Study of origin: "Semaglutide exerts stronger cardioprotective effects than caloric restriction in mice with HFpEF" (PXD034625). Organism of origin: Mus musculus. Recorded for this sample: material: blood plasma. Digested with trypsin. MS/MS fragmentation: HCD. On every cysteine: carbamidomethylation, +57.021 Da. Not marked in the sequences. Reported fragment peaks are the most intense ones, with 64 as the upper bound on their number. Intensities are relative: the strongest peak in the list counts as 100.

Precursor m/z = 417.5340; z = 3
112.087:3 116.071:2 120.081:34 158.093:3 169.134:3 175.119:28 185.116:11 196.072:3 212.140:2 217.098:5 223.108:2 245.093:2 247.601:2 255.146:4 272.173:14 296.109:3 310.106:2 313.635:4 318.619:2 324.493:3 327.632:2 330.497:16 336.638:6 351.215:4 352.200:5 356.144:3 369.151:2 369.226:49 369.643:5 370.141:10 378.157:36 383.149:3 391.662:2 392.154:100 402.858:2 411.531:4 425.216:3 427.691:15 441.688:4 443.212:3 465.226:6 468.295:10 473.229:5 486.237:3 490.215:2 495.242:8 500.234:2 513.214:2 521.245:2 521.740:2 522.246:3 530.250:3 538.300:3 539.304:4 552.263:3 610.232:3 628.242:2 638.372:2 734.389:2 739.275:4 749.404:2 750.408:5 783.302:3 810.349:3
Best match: FNPVTGEVPPR and a calcium ion in place of two protons (+37.947 Da), position not fixed by the fragments, probability 90%
Fragment matches:
| m/z | ion |
|---|---|
| 175.119 | y1+ |
| 272.173 | y2+ |
| 369.226 | y3+ |
| 185.116 | y3++ |
| 468.295 | y4+ |
| 495.242 | y9++ |
| 330.497 | y9+++ |
| 552.263 | y10++ |
| 783.302 | b7+ |
| 158.093 | y1-NH3+ |
| 255.146 | y2-NH3+ |
| 351.215 | y3-H2O+ |
| 352.200 | y3-NH3+ |
| 486.237 | y9-H2O++ |
| 245.093 | b2-NH3+ |
| 411.531 | parent-H2O+++ |
| 112.087 | imm R-NH3 |
| 120.081 | imm F |